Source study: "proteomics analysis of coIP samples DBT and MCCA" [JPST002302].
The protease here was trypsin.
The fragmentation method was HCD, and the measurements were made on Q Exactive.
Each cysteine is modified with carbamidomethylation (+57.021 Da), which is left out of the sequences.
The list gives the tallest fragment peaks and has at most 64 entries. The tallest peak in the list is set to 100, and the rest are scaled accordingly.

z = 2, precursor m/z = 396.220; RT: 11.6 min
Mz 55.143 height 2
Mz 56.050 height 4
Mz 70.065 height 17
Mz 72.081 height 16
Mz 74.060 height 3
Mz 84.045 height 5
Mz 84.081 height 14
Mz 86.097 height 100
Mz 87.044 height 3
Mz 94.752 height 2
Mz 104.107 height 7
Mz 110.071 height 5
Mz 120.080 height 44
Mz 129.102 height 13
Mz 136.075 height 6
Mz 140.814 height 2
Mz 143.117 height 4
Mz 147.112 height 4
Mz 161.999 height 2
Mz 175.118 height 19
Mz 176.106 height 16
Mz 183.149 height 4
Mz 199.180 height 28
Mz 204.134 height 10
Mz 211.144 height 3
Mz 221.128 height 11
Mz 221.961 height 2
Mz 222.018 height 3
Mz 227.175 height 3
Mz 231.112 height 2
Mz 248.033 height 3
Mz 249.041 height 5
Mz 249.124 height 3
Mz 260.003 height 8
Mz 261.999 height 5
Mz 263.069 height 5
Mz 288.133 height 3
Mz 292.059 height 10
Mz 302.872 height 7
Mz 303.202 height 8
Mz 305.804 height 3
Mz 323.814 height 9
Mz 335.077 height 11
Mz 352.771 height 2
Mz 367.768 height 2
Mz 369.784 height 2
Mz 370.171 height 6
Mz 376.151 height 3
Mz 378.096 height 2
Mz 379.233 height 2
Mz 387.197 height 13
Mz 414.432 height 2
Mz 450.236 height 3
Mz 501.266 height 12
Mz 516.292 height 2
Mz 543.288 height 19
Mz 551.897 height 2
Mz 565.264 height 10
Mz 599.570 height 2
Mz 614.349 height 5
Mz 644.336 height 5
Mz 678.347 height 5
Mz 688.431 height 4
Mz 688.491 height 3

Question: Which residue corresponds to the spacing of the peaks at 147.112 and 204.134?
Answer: Here the gap is 57.022, a match for glycine (G) with its residue mass of 57.021.

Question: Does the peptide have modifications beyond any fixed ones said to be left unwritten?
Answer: Yes. Reportable: oxidation on M4.

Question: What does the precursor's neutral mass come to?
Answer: Mass (neutral) 790.425 Da, computed as (m/z − 1.00728) × 2.

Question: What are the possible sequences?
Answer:
1. LLDM(+15.99)VGK: 99%

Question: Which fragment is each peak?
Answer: Imm-V = 72.081, Imm-K-17 = 84.081, Imm-L/I = 86.097, y1-18 = 129.102, y1 = 147.112, a2 = 199.180, y2 = 204.134, b2 = 227.175, y3 = 303.202, int. LDM(+15.99) = 376.151, y4 = 450.236, y5-64 = 501.266, y5 = 565.264, y6-64 = 614.349, y6 = 678.347

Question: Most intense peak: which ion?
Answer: m/z 86.097, ion Imm-L/I, the immonium ion of leucine or isoleucine.